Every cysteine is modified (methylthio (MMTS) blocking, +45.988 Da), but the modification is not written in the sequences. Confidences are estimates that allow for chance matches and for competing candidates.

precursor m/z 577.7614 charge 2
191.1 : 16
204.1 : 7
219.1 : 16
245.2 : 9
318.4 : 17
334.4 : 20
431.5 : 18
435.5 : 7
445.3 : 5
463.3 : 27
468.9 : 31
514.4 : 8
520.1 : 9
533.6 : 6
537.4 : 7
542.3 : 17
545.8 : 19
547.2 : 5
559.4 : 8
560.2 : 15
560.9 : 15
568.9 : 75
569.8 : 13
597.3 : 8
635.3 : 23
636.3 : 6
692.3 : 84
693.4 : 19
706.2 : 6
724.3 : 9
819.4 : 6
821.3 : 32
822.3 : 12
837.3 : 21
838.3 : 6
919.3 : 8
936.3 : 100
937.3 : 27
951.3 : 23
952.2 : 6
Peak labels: y2 = 204.1, y4 = 431.5, y6 = 635.3, y7 = 692.3, y8 = 821.3, y9 = 936.3, y9^2 = 468.9, y10^2 = 542.3, b2 = 219.1, b4 = 463.3, b5 = 520.1, b7 = 724.3, b8 = 837.3, b9 = 951.3, y9-NH3 = 919.3, b4-H2O = 445.3, b7-H2O = 706.2, b8-H2O = 819.4, a2 = 191.1, y6^2 or y3 = 318.4, parent-H2O^2 = 568.9, y6 iso1 = 636.3, y7 iso1 = 693.4, y8 iso1 = 822.3, b8 iso1 = 838.3, y9 iso1 = 937.3, b9 iso1 = 952.2
Best candidate: AFDEGGM[Oxidation]INGK - 99%
Modifications: oxidation on M7
Theoretical neutral mass: 1153.5074 Da
Precursor mass error: +0.8 ppm
Matched intensity: 82%
Bond coverage: 8 of 10
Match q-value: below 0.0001
From protein: EF-hand domain-containing protein (BEMITA_LOCUS13021, A0A9P0FA61)
Position in protein: 143-153
Organism: Bemisia tabaci
Observed mass: 1153.508 Da
Residues whose order the peaks leave open: G6-M7, G10-K11

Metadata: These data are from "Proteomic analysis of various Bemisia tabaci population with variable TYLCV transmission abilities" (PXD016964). Taxonomy: Bemisia tabaci. Sample conditions: material: whole adult insects; medium: cotton seedlings. The sample was digested using trypsin. Acquisition instrument: LTQ Orbitrap Velos. Fragments were measured at unit resolution, so match them within 0.5 m/z.